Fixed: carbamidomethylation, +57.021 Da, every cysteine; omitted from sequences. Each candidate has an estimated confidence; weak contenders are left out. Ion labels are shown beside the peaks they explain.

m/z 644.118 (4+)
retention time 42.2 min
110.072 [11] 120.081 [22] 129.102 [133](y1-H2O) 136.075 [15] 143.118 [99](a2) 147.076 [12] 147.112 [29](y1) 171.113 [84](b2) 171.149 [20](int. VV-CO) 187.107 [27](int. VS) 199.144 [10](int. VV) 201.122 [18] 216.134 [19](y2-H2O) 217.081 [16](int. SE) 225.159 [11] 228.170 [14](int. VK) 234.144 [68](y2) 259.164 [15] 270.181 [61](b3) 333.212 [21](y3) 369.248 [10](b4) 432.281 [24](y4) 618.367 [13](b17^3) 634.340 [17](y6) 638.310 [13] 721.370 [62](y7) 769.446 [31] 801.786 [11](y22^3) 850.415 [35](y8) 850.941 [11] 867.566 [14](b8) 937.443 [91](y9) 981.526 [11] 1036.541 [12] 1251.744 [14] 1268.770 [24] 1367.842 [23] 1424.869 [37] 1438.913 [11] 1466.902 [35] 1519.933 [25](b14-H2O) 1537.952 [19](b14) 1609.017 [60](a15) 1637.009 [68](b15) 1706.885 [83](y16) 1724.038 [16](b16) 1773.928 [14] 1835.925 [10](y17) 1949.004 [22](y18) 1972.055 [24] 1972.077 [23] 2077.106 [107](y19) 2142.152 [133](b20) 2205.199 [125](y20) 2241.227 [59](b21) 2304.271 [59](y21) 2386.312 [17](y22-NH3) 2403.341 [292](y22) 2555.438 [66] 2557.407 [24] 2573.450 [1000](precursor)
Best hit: AVVVKKIETRDGKLVSESSDVVSK
Posterior probability: 99%
Elemental formula: C111H197N31O38
Theoretical neutral mass: 2572.4436 Da
Intensity explained: 86%
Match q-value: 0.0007
Protein: Keratin, type II cytoskeletal 8 (Krt8, P11679)
Observed mass: 2572.443 Da
Residues whose order the peaks leave open: A1-V2, T9-L14, S19-D20

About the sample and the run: Species sampled: Mus musculus. Which protease was used? None; the peptides were measured undigested. What were the spectra measured on? Q Exactive.